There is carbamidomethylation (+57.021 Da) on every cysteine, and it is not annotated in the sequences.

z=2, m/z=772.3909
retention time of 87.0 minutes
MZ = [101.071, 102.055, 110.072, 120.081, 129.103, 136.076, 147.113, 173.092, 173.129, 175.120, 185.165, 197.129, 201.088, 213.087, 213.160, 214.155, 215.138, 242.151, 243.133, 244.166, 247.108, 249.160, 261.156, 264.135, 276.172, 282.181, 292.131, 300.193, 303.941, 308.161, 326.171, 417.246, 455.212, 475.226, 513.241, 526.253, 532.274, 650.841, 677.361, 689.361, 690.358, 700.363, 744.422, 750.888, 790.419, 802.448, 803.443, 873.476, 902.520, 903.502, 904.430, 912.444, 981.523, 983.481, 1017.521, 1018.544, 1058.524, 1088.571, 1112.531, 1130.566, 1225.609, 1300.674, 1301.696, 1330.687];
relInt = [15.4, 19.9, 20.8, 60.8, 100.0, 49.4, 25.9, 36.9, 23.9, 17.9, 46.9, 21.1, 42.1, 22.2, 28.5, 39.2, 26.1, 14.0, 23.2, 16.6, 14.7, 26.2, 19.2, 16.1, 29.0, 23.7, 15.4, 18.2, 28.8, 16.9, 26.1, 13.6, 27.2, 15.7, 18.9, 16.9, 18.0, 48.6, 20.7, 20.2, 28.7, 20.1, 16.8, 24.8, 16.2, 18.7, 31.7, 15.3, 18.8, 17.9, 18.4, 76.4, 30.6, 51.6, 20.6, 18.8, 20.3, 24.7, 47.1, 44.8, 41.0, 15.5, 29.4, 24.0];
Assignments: 175.120 = y1 +R, 700.363 = y6, 912.444 = y8 +PD, 983.481 = y9 +A, 1112.531 = y10 +E, 1225.609 = y11 +L, 102.055 = Imm-E, 120.081 = Imm-F
Best match: FK[Carbamyl]LEAPDADELPR
Confidence: 70%
Other candidates: [Carbamyl]-FKLEAPDADELPR (15%)
Too few site-determining ions to place the modification firmly.
Observed mass: 1542.767 Da

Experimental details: Derived from Mus musculus. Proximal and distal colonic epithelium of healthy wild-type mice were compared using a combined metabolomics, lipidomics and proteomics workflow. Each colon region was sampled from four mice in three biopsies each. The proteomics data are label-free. Conditions of this sample: genotype: wild type; health: healthy. Cleaved with trypsin. Run on Q Exactive HF-X, fragmented with HCD.